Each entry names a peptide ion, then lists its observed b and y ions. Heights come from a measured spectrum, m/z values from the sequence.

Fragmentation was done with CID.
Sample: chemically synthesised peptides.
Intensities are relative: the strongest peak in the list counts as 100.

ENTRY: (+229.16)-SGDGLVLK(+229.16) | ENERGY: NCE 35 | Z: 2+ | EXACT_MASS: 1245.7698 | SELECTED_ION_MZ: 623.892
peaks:
489.360[100] (y2);758.534[86] (y5)
376.276[17] (y1);588.428[11] (y3)
659.356[11] (b5);871.509[10] (b7)
546.272[6] (b4);317.202[4] (b1)
930.582[4] (y7);873.561[3] (y6)
374.224[2] (b2);701.512[2] (y4)

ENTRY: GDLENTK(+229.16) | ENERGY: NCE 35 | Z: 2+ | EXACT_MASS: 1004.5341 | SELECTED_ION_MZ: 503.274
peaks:
376.276[100] (y1);591.366[93] (y3)
477.323[59] (y2);415.182[46] (b4)
417.250[41] (y5(2+));630.273[33] (b6)
529.225[21] (b5);720.409[21] (y4)
286.140[14] (b3);474.764[11] (y6(2+))
360.708[7] (y4(2+));833.493[2] (y5)

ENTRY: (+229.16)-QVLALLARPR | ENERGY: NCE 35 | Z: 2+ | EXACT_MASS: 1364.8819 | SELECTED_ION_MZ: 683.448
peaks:
641.418[100] (b4);547.866[75] (b8(2+))
358.229[73] (b1);570.381[70] (b3)
1094.725[66] (b8);457.297[64] (b2)
909.599[59] (y8);796.515[52] (y7)
1008.668[52] (y9);272.172[48] (y2)
754.502[48] (b5);612.394[39] (y5)
867.586[36] (b6);596.392[32] (b9(2+))
725.478[27] (y6);938.624[27] (b7)
499.310[23] (y4);1191.777[23] (b9)
428.273[11] (y3);398.761[5] (y7(2+))

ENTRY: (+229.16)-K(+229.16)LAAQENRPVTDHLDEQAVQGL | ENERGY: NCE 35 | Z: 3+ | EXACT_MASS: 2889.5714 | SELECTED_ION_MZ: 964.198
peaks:
859.416[100] (y8);891.517[76] (b12(2+))
1287.706[52] (b19(2+));1074.102[50] (b15(2+))
834.004[39] (b11(2+));1238.171[32] (b18(2+))
1202.653[23] (b17(2+));1016.589[20] (b14(2+))
685.419[17] (b8(2+));1138.624[17] (b16(2+))
896.453[15] (y16(2+));783.480[14] (b10(2+))
1109.559[9] (y10);1099.688[6] (b6)
842.586[5] (b4);1224.585[5] (y11)
550.347[3] (b6(2+));587.428[3] (b1)
744.389[3] (y7);1025.003[3] (y18(2+))
1369.832[3] (b8);1521.754[3] (y14)
317.182[2] (y3);607.369[2] (b7(2+))
771.549[2] (b3);839.431[2] (y15(2+))
1325.633[2] (y12);1782.027[2] (b12)